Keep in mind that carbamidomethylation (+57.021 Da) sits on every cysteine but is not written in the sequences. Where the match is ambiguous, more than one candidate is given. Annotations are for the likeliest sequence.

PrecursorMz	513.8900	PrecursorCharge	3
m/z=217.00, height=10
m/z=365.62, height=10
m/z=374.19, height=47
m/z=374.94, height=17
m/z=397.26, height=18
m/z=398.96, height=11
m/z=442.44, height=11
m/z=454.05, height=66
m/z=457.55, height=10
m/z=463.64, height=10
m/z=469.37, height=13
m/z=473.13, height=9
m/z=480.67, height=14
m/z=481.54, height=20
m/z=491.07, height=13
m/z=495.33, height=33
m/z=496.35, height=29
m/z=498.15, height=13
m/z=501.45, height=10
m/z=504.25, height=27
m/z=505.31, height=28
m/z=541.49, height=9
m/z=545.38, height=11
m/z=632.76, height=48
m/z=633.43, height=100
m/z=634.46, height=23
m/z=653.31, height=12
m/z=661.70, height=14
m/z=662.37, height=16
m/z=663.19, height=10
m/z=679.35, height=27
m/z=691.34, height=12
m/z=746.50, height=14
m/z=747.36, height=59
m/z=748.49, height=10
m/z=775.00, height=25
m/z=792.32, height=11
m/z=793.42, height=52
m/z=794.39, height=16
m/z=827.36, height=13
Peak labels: -
Top hit: not identified
Neutral mass: 1538.648 Da

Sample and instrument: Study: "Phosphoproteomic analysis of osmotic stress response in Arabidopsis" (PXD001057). The sample was obtained from Arabidopsis thaliana. Experimental condition: strain: Columbia-0; genotype: wild type; time: 10 d growth, 5 min treatment; medium: modified Murashige and Skoog liquid medium with 1% sucrose; extract: soluble fraction, phosphopeptides enriched by TiO2; fraction: SCX fraction 4. Spectra were acquired on LTQ Orbitrap. Low-resolution MS/MS; allow 0.5 m/z on fragment masses.